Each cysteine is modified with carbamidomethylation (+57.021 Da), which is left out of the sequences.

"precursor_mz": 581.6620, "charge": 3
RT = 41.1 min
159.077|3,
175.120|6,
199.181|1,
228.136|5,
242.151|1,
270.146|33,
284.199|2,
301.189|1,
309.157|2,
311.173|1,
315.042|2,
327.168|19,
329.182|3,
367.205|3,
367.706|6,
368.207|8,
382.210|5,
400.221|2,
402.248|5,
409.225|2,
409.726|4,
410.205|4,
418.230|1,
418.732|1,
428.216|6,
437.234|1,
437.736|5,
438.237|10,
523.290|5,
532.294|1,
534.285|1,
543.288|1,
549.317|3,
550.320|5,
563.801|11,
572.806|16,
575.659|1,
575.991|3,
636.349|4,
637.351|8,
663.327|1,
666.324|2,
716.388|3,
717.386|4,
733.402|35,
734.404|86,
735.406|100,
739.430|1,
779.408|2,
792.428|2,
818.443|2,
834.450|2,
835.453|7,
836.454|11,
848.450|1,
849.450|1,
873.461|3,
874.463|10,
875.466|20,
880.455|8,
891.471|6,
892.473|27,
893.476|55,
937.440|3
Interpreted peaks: no assignments
Proposed peptide: unassigned
Observed mass: 1741.964 Da

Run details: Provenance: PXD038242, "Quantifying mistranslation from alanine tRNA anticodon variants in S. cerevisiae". Taxon: Saccharomyces cerevisiae. Experimental condition: material: cells; medium: medium lacking leucine and uracil. The sample was digested using trypsin. These are HCD spectra acquired on Orbitrap Eclipse.